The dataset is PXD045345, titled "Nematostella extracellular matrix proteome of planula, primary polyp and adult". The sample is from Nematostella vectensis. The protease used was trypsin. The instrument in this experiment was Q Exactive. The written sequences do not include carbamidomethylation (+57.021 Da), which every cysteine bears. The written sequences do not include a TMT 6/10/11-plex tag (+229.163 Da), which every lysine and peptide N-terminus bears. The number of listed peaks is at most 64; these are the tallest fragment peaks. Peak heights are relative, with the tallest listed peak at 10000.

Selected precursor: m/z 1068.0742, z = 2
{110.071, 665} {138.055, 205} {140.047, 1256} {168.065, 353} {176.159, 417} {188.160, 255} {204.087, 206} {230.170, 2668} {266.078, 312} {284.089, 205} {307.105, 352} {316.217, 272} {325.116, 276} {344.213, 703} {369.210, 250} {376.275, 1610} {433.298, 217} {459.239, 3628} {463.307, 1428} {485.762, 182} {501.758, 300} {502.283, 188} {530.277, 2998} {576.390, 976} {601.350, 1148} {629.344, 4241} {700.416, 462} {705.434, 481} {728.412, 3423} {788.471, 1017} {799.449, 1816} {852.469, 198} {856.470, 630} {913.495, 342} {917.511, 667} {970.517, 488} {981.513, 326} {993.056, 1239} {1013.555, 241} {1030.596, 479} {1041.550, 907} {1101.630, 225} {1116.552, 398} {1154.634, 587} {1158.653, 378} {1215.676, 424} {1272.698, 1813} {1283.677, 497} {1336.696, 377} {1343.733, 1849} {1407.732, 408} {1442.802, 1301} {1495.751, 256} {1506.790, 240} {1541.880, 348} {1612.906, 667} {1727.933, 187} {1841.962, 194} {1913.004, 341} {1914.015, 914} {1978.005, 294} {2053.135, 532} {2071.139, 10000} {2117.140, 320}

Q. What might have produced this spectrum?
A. NDAVVAGGGAIEM(+15.99)ELSK [almost certain, 99%]

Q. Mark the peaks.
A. b4+ (629.34); b2+ (459.24); b5+ (728.41); b3+ (530.28); cleaved tag (230.17); y12-CH4SO+ (1343.73); b6+ (799.45); y11-CH4SO+ (1272.70); y1+ (376.28); y2+ (463.31); y13-CH4SO+ (1442.80); a4+ (601.35); y5-CH4SO+ (788.47); y3+ (576.39); b10+ (1041.55); b1+ (344.21); y6-CH4SO+ (917.51); y15-CH4SO+ (1612.91); b7+ (856.47); b11+ (1154.63); b12+ (1283.68); b9+ (970.52); y4+ (705.43); y7-CH4SO+ (1030.60); a5+ (700.42); y10-CH4SO+ (1215.68); y12+ (1407.73); y9-CH4SO+ (1158.65); y11+ (1336.70); y14-CH4SO+ (1541.88); b8+ (913.50); y6+ (981.51); a1+ (316.22); b14-CH4SO+ (1495.75); a10+ (1013.56); y13+ (1506.79); y8-CH4SO+ (1101.63); y5+ (852.47); a3+ (502.28); y16-CH4SO+ (1727.93)

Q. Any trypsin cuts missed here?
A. Zero.

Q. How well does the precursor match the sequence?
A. Computed m/z 1068.0746, giving -0.3 ppm error.